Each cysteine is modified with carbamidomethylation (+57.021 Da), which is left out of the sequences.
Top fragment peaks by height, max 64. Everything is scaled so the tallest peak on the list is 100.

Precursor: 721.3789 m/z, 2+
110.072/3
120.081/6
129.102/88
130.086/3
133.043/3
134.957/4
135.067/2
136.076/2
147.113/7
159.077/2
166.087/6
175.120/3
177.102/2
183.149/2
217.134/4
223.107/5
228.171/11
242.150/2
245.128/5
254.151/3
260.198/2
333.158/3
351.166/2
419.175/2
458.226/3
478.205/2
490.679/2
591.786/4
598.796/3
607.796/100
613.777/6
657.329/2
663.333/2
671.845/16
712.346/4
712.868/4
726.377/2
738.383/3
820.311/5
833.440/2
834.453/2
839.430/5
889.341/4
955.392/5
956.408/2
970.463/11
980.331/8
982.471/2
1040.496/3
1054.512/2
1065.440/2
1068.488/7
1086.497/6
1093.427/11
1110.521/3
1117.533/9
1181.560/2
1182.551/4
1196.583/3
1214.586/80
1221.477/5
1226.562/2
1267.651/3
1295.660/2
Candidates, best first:
1. VKPFMTGAAEQIK with a sodium ion in place of a proton (+21.982 Da); the site is not settled, probability 90%
Observed mass: 1440.743 Da
Matched peaks:
imm F: 120.081
y1-H2O: 129.102
y1-NH3: 130.086
y1: 147.113
internal TG: 159.077
internal PF-CO: 217.134
b2: 228.171
internal QI: 242.150
internal PF: 245.128
y2: 260.198
b11++: 591.786
y11-H2O++: 598.796
y11++: 607.796
y12++: 671.845
prec-NH3++: 712.868
y7: 738.383
y8: 839.430
y9: 970.463
b10: 1054.512
y10: 1117.533
b11: 1182.551
y11-H2O: 1196.583
y11: 1214.586
a12: 1267.651
b12: 1295.660

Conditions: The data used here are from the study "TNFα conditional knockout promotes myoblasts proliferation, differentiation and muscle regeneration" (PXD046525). The biological source of the sample is Mus musculus. Experimental condition: material: primary myoblasts; genotype: floxed control (Tnf flox); time: 2 days differentiation; extract: cytoplasmic protein fraction. The proteins had been digested by trypsin. Fragmentation: HCD; instrument: Orbitrap Exploris 480.